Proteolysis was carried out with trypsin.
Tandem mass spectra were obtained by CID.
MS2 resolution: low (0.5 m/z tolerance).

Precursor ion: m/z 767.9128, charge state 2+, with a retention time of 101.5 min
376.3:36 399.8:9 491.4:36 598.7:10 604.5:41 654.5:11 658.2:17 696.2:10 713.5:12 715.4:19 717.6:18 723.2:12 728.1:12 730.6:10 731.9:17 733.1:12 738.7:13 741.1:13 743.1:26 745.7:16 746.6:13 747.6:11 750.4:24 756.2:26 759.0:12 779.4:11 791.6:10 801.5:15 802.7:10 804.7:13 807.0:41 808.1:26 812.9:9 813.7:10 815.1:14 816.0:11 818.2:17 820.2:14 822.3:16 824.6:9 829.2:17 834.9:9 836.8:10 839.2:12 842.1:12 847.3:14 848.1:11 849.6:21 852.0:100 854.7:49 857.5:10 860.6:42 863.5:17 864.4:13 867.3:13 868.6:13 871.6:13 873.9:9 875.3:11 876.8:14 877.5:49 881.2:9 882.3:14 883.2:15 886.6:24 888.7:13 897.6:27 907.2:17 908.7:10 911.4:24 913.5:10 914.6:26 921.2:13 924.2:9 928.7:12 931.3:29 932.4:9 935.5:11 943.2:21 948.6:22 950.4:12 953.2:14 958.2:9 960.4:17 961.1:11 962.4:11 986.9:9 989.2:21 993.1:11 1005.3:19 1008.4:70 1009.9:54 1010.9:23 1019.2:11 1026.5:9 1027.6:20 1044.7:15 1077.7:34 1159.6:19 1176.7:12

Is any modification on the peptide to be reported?
Yes. Present: carbamidomethylation on C7 and a TMT 6/10/11-plex tag on K11.

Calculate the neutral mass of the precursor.
The m/z less the proton mass (1.00728), all multiplied by 2, is 1533.811 Da.

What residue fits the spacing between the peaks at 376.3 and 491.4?
Subtraction gives 115.1, which matches the residue mass of aspartate (D) (115.0).

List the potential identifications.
{"LNMVEAC(cam)LLDK(tmt)": "99%"}

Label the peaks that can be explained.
{"y1": 376.3, "y2": 491.4, "y3": 604.5, "y4": 717.6, "y5": 877.5, "y6": 948.6, "y7": 1077.7, "y8": 1176.7, "b10": 1159.6, "b8-H2O": 913.5, "b9-NH3": 1027.6, "precursor-H2O 2+": 759.0}

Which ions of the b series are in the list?
b10.

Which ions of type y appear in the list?
y1, y2, y3, y4, y5, y6, y7 and y8.